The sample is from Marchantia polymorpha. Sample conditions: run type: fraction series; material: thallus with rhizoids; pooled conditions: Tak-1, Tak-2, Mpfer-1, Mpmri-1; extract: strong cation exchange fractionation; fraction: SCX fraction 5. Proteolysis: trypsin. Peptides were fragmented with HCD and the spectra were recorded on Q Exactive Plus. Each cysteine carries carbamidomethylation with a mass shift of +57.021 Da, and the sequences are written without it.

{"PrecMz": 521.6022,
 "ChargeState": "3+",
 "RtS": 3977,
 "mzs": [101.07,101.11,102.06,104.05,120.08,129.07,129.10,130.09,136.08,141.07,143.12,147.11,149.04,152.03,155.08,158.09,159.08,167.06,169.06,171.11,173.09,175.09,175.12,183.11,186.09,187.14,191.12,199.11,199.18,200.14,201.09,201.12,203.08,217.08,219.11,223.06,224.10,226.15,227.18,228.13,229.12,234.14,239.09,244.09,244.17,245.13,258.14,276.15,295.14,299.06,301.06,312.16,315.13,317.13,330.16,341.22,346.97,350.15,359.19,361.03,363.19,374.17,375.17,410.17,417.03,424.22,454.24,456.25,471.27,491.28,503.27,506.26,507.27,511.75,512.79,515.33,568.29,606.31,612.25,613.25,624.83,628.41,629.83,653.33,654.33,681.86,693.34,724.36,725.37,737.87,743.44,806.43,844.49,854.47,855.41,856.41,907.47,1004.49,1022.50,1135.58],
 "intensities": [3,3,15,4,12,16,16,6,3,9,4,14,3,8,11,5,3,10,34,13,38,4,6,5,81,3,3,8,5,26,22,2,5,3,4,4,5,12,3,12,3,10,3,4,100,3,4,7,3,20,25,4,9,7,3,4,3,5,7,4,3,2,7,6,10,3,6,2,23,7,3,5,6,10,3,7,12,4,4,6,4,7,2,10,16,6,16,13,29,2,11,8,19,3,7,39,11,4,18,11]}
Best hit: AENLLDTLSDKESK 0.99
Modified residues: none
Formula: C65H111N17O27
Error: +0.8 ppm
Matched intensity: 25%
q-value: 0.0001
Protein match: Auxin transport protein BIG (AXG93_4324s1370, A0A176VZX8)
Residues: 4737-4750
Organism: Marchantia polymorpha
Measured neutral mass: 1561.785 Da
Order not shown by the fragments: A1-E2
Matched peaks:
- imm K, 101.11
- imm E, 102.06
- y1-H2O, 129.10
- y1-NH3, 130.09
- y1, 147.11
- a2, 173.09
- b2, 201.09
- y2, 234.14
- internal LDT-H2O, 312.16
- b3, 315.13
- internal LDT, 330.16
- internal NLL, 341.22
- y3, 363.19
- y8(2+), 454.24
- y4, 491.28
- y9(2+), 511.75
- y10(2+), 568.29
- y5, 606.31
- y11(2+), 624.83
- y12(2+), 681.86
- y6, 693.34
- y13-NH3(2+), 737.87
- y7, 806.43
- y8, 907.47
- y9-H2O, 1004.49
- y9, 1022.50
- y10, 1135.58
Likely co-fragmented peptide: GQMAFFDPK/2 at m/z 520.75, with b2 186.09, y2 244.17, b3 317.13, y3 359.19, y4 506.26, y5 653.33, y6 724.36, y7 855.41